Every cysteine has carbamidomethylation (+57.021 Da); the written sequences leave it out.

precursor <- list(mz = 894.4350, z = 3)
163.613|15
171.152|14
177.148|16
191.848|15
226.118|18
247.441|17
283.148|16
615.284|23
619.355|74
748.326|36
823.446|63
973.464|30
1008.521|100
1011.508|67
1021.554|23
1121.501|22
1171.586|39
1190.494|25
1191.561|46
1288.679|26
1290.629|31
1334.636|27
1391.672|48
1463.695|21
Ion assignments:
* 226.118 = internal PQ
* 619.355 = y5
* 823.446 = y7
* 973.464 = b8
* 1008.521 = y9
* 1171.586 = y10
* 1191.561 = b10
* 1290.629 = b11
* 1391.672 = y12
Top candidate: AMRPQPEYFAVGYYGQGFPSFLR [strong, 90%]
Mods: none; Theoretical neutral mass: 2680.2897 Da; Precursor mass error: -2.4 ppm; Explained intensity: 55%; Bond coverage: 7 of 22; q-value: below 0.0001; Source protein: Dedicator of cytokinesis protein 5 (DOCK5, Q9H7D0); Protein positions: 1355-1377; Measured neutral mass: 2680.283 Da; Residues the ladder does not order: A1-Y8, F9-A10, G12-Y13, G15-Q16, G17-F18, P19-R23

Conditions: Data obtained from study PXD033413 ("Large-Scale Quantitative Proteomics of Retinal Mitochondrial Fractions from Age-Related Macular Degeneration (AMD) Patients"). Sample from Homo sapiens. Experimental condition: material: retinal pigment epithelium, organelle-enriched fraction; clinical group: early AMD (Minnesota Grading System stage 2). Peptides were generated by digestion with trypsin. Recorded on Orbitrap Fusion Lumos.